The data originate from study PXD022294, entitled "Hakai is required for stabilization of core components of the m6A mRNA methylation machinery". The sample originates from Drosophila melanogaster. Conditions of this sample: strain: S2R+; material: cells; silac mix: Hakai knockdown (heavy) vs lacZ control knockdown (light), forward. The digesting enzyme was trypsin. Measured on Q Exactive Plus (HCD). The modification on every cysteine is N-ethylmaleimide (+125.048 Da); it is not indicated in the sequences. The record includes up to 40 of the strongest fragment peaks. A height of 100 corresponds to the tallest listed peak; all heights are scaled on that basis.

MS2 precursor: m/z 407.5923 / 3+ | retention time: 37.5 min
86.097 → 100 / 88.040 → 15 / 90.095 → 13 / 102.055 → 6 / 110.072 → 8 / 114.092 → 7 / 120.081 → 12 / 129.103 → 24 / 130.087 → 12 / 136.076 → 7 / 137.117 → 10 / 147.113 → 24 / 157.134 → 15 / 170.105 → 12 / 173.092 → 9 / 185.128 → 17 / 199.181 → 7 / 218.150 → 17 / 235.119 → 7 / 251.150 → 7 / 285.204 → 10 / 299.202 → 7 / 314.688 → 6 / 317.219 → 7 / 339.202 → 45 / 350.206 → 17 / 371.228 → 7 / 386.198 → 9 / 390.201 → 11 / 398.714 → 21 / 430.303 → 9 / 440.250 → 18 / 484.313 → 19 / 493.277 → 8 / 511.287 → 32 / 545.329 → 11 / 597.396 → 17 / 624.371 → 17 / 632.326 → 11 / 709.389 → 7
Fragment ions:
L/I immonium	86.097
H immonium	110.072
y3 2+	170.105
internal AT	173.092
y1	185.128
internal PH	235.119
internal HI	251.150
b5 2+	299.202
y3	339.202
b3	371.228
y4	440.250
b4	484.313
y5-H2O	493.277
y5	511.287
b5	597.396
y6	624.371
Peptide matches:
* K[Label:13C(6)15N(2)]PHIIIATPGR[Label:13C(6)15N(4)] (0.99)
Mods: a heavy SILAC label on K1 and a heavy SILAC label on R11
Monoisotopic mass: 1219.7520 Da
Precursor error: +2.5 ppm
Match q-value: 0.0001
Protein match: ATP-dependent RNA helicase DDX47 (pths, Q9VIF6)
Protein positions: 179-189
Species: Drosophila melanogaster
Observed mass: 1219.755 Da
Stretches of unproven order: K1-H3, P9-G10